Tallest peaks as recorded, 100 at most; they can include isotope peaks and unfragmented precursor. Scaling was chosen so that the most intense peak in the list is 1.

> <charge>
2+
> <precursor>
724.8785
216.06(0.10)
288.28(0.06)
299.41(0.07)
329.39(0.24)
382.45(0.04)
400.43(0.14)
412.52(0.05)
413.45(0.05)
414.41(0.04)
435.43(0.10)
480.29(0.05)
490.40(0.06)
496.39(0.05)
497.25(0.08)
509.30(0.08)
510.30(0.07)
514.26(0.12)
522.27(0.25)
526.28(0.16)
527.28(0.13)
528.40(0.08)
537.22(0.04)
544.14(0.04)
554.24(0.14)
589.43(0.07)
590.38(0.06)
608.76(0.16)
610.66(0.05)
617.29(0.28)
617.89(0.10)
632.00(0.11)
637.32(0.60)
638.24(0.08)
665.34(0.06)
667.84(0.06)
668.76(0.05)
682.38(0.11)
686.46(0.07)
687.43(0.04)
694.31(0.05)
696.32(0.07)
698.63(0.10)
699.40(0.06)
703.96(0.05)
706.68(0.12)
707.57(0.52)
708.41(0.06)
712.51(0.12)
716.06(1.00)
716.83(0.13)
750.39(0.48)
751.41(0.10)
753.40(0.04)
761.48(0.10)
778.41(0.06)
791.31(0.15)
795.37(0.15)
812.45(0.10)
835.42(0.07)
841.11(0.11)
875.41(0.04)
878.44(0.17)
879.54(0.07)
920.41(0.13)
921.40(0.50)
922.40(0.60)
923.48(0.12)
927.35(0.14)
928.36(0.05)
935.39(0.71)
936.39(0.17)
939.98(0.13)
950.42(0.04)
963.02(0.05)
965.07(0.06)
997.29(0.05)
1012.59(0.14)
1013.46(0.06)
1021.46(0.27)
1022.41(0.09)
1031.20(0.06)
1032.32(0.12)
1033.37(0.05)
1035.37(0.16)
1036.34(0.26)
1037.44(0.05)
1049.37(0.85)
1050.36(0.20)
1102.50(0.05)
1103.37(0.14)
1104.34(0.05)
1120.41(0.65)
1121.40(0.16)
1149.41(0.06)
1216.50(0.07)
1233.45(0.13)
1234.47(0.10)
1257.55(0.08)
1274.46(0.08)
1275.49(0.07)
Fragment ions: 216.06 is b2, 288.28 is y2, 329.39 is b3, 400.43 is b4, 435.43 is y3, 496.39 is b5-H2O, 497.25 is b5-NH3, 514.26 is b5, 522.27 is y4, 554.24 is b6-NH3, 617.29 is y11 2+, 637.32 is y5, 638.24 is y5 iso1, 682.38 is b7-NH3, 716.06 is prec-H2O 2+, 750.39 is y6, 751.41 is y6 iso1, 795.37 is b8-NH3, 812.45 is b8, 878.44 is y7, 879.54 is y7 iso1, 927.35 is b9, 928.36 is b9 iso1, 935.39 is y8, 936.39 is y8 iso1, 997.29 is b10-NH3, 1049.37 is y9, 1050.36 is y9 iso1, 1102.50 is y10-H2O, 1120.41 is y10, 1121.40 is y10 iso1, 1216.50 is y11-NH3, 1233.45 is y11, 1234.47 is y11 iso1, 1257.55 is b12-NH3, 1274.46 is b12, 1275.49 is b12 iso1
Putative peptide: TNLANGQIDSFLR
Certainty: 0.99
Modified residues: none
Calculated mass: 1447.7419 Da
Matched intensity: 54%
Bonds covered: 11 of 12
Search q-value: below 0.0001
From protein: Cuticular protein (BEMITA_LOCUS6401, A0A9P0CE24)
Location: 482-494
Species: Bemisia tabaci
Neutral mass: 1447.742 Da
Order taken from the database: T1-N2

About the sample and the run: Organism(s): Bemisia tabaci. Experimental condition: material: whole adult insects; medium: cotton seedlings. The protease used was trypsin. Acquisition was done on LTQ Orbitrap Velos. Fragments were measured at unit resolution, so match them within 0.5 m/z.